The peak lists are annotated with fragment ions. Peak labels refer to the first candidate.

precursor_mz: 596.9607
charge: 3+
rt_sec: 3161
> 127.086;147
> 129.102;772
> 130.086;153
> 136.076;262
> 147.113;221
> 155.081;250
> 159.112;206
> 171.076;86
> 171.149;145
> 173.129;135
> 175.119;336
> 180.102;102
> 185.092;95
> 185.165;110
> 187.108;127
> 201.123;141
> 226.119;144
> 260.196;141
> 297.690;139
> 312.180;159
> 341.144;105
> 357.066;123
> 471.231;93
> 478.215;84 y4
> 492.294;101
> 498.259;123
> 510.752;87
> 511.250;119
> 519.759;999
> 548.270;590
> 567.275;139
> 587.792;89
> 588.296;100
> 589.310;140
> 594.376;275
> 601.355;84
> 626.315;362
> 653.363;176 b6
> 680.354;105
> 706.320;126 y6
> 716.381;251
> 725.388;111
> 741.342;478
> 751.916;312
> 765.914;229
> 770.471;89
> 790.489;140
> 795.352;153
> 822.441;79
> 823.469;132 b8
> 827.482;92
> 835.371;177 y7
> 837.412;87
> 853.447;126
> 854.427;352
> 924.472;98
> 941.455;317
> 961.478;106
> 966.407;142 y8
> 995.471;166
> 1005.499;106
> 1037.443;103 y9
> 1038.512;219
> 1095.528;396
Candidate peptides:
* IKAPQDVAMEDLEDKS (confidence 90%)
Modifications: none
Molecular formula: C75H125N19O29S
Precursor mass error: -0.5 ppm
Bond coverage: 6 of 15
Species: Mus musculus
Neutral mass: 1787.860 Da
Order not fixed by the main ion series: I1-D6, D11-L12, E13-S16

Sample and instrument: Taxonomy: Mus musculus. Sample details: strain: NRAS-mutated mouse melanoma cells; material: cultured melanoma cells; medium: HAM F-12 with 10% fetal bovine serum; extract: anti-ARAF immunoprecipitation, on-bead tryptic digest. Protease: trypsin. Note that the data were acquired on Q Exactive HF-X with HCD fragmentation.